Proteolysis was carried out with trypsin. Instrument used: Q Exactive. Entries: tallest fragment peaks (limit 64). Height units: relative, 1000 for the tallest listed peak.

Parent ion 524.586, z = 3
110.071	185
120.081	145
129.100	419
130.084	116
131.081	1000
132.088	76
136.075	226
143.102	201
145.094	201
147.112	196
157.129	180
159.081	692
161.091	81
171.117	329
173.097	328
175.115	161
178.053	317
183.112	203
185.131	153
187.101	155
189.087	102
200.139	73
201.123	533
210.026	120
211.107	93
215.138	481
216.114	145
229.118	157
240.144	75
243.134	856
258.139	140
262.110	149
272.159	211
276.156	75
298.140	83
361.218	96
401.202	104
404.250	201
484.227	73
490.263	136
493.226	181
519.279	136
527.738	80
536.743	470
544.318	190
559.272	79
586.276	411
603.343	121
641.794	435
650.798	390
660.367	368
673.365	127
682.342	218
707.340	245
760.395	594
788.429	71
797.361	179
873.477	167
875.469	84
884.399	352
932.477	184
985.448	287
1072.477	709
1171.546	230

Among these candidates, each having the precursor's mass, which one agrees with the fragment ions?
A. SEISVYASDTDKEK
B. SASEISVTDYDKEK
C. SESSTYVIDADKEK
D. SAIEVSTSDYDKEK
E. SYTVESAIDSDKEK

Answer: D

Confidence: very strong
Assignments: 147.112 is y(1), 276.156 is y(2), 404.250 is y(3), 519.279 is y(4), 682.342 is y(5), 797.361 is y(6), 884.399 is y(7), 985.448 is y(8), 493.226 is y(8) 2+, 1072.477 is y(9), 536.743 is y(9) 2+, 1171.546 is y(10), 586.276 is y(10) 2+, 650.798 is y(11) 2+, 707.340 is y(12) 2+, 272.159 is b(3), 401.202 is b(4), 129.100 is y(1)-H2O, 527.738 is y(9)-H2O 2+, 641.794 is y(11)-H2O 2+, 131.081 is a(2), 161.091 is int ST-CO, 189.087 is int ST, 201.123 is int EV-CO, 211.107 is int EV-H2O, 215.138 is int IE-CO, 229.118 is int EV, 243.134 is int IE, 136.075 is Imm-Y